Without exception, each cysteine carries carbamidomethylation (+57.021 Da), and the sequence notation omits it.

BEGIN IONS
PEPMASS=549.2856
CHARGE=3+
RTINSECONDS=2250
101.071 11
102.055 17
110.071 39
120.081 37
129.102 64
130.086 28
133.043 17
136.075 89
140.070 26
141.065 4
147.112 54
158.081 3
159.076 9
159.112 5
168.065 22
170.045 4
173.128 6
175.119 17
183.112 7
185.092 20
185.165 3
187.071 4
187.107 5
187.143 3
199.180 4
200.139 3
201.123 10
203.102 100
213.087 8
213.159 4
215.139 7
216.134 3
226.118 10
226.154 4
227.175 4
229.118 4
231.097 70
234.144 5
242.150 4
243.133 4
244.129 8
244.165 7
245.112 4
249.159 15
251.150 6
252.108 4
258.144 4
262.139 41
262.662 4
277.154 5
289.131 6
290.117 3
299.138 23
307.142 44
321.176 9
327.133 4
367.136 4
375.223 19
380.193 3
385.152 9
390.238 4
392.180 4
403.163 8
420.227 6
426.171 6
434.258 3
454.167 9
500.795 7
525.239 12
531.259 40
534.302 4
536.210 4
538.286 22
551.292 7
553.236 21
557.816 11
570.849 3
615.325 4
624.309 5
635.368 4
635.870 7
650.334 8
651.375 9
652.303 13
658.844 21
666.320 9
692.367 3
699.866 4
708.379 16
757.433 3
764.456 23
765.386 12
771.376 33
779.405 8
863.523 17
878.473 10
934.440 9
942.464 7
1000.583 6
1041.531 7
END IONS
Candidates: {"TEVSS(fo)NHVLIYLDK": "80%", "TEVS(fo)SNHVLIYLDK": "10%"}
The doubt is over which residue is modified.
From protein: Alpha-2-macroglobulin (A2M, P01023)
Residues: 1408-1421
Protein's organism: Homo sapiens
Measured neutral mass: 1644.835 Da
Explained peaks for the first candidate:
102.055	immonium E
110.071	immonium H
129.102	y1-H2O
130.086	y1-NH3
136.075	immonium Y
147.112	y1
159.112	int VS-CO
185.165	int VL-CO
187.107	int VS
199.180	int LI-CO
201.123	int EV-CO
203.102	a2
213.087	b2-H2O
213.159	int VL
227.175	int LI
229.118	int EV
231.097	b2
244.129	y2-H2O
245.112	y2-NH3
249.159	int IY-CO
252.108	int NH
262.139	y2
277.154	int IY
367.136	int S(fo)NH
375.223	y3
390.238	int LIY
392.180	int YLD
454.167	int SS(fo)NH
500.795	y8++
538.286	y4
557.816	y9++
615.325	y10++
650.334	y11-NH3++
651.375	y5
658.844	y11++
699.866	y12-NH3++
708.379	y12++
764.456	y6
863.523	y7
1000.583	y8

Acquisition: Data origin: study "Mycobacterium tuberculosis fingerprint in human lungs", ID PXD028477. Organisms in this study: Homo sapiens and Mycobacterium tuberculosis H37Rv. Enzymatic digestion was performed using trypsin. Measured on Q Exactive HF-X.